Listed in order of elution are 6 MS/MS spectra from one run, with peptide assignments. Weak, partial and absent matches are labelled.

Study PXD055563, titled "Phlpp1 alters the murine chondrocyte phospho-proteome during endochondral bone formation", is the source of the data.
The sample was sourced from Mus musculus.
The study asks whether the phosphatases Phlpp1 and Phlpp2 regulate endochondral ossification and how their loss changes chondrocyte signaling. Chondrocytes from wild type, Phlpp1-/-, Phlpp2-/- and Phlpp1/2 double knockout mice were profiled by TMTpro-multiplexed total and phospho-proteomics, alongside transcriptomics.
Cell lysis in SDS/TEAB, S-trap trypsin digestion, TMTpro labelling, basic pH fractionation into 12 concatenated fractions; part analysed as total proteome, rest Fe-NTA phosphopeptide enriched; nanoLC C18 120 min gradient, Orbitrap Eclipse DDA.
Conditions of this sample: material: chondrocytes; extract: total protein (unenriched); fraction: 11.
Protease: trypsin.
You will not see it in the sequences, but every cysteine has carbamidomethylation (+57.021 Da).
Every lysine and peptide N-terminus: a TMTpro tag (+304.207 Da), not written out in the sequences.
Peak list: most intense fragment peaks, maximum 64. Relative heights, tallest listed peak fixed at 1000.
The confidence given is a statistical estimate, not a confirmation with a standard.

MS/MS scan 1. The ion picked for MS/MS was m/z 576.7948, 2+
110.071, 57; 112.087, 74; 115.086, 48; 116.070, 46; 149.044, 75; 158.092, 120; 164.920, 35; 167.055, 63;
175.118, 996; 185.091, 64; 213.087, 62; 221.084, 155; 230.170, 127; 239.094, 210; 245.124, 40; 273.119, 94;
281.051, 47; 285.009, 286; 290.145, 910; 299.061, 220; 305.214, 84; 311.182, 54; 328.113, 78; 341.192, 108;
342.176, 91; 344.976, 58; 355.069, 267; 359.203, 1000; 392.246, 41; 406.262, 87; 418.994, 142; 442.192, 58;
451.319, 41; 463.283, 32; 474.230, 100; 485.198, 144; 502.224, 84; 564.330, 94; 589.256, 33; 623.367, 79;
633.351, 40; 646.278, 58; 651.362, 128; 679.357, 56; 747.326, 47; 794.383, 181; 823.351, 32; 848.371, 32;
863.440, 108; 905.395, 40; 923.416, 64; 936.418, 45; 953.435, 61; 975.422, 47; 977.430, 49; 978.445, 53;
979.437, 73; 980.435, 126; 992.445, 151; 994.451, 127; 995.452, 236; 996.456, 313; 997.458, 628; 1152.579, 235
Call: TTGSPDDR
Confidence in the match: very likely
Mods: only the fixed ones
Bonds covered: 6 of 7
Ions assigned: 175.12 (y1); 290.15 (y2); 502.22 (y4); 589.26 (y5); 646.28 (y6); 747.33 (y7); 406.26 (b1); 564.33 (b3); 651.36 (b4); 863.44 (b6); 158.09 (y1-NH3); 273.12 (y2-NH3); 485.20 (y4-NH3); 633.35 (b4-H2O); 623.37 (a4); 1152.58 (precursor); 328.11 (int. PDD); 112.09 (Imm-R-NH3); 305.21 (intact tag)

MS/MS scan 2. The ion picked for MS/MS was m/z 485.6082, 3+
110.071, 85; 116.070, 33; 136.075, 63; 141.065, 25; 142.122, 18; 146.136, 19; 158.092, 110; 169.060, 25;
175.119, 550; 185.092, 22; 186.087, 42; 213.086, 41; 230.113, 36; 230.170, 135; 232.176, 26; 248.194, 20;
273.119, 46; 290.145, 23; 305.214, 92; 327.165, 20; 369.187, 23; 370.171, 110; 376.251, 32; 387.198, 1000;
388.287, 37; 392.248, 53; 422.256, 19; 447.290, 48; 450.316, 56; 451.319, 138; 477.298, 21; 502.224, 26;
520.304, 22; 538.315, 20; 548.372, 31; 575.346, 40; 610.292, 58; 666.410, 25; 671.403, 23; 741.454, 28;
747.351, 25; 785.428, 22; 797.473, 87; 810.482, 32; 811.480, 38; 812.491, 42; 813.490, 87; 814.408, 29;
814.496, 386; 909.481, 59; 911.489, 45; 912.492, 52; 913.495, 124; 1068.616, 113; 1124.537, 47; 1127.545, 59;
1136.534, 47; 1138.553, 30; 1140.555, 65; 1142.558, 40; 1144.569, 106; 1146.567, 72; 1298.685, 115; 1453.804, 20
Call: SKEDPDR
Confidence in the match: very likely
Mods: only the fixed ones
Bonds covered: 5 of 6
Ions assigned: 175.12 (y1); 290.15 (y2); 387.20 (y3); 502.22 (y4); 392.25 (b1); 477.30 (b3^2+); 1068.62 (b4); 158.09 (y1-NH3); 273.12 (y2-NH3); 369.19 (y3-H2O); 370.17 (y3-NH3); 185.09 (int. DP-CO); 213.09 (int. DP); 305.21 (intact tag)

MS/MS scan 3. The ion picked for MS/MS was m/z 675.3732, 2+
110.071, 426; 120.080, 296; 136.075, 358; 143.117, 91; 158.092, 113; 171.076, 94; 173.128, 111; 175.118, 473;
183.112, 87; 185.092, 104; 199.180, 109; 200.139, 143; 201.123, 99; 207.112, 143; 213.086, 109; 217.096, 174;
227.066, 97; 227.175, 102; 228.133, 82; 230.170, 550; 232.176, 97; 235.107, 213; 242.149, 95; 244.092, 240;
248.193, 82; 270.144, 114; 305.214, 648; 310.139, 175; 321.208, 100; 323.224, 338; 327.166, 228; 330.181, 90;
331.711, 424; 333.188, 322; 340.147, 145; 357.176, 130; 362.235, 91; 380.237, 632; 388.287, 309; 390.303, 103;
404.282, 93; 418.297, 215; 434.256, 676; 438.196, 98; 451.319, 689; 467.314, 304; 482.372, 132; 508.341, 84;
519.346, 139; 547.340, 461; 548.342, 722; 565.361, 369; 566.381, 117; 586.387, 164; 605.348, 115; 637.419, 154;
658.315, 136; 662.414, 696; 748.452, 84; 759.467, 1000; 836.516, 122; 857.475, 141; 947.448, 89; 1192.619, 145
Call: unidentified

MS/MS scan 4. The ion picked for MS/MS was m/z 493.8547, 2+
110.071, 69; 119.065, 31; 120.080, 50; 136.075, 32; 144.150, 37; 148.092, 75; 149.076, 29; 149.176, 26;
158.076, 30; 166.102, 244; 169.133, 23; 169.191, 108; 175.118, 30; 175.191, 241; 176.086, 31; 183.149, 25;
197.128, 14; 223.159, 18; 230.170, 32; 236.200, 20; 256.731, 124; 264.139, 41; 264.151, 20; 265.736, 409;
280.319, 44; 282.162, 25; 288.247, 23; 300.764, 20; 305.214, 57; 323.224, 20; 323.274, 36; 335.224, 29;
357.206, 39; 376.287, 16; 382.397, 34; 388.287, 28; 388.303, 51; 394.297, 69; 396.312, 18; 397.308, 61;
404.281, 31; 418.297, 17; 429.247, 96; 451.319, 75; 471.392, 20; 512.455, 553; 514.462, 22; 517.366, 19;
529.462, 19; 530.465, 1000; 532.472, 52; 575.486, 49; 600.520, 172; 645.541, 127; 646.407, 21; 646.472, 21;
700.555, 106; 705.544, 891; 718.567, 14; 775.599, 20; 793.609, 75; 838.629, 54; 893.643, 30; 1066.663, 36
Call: no confident match

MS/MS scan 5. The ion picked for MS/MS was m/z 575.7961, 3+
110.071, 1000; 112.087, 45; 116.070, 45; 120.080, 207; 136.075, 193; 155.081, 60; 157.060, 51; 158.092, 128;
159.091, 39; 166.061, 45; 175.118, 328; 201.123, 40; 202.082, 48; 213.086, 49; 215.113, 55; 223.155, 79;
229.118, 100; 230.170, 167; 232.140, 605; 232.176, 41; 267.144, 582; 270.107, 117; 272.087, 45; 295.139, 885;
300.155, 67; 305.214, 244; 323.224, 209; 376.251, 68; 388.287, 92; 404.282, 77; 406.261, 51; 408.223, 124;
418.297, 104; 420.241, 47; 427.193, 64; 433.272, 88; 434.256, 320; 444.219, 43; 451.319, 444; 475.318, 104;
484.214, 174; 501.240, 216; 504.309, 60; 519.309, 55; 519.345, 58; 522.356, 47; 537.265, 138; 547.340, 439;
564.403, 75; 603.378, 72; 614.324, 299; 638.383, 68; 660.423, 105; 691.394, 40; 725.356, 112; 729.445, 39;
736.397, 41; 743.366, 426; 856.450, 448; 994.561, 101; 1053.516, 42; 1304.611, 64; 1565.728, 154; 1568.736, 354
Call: unassigned

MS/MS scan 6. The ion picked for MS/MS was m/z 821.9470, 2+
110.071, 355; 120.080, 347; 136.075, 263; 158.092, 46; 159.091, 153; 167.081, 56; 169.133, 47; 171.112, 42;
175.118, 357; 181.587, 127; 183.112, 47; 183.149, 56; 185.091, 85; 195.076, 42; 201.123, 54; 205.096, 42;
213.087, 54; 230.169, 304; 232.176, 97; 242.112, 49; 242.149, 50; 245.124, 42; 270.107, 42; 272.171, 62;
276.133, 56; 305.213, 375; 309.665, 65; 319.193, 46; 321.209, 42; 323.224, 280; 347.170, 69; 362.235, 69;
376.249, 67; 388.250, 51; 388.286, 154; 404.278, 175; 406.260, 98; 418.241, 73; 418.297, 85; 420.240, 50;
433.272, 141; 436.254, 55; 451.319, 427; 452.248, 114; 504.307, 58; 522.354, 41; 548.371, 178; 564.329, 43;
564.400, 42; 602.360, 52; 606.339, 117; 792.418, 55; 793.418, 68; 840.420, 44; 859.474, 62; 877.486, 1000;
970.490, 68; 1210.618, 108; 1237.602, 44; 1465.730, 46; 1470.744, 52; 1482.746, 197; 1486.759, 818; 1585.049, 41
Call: QAFDGFAALGVSR
Confidence in the match: very likely
Mods: only the fixed ones
Bonds covered: 7 of 12
Ions assigned: 175.12 (y1); 418.24 (y4); 602.36 (y6); 877.49 (y9); 1210.62 (y12); 433.27 (b1); 504.31 (b2); 970.49 (b6); 158.09 (y1-NH3); 245.12 (y2-NH3); 859.47 (y9-H2O); 242.15 (int. ALG); 276.13 (int. GFA); 347.17 (int. GFAA); 120.08 (Imm-F); 305.21 (intact tag)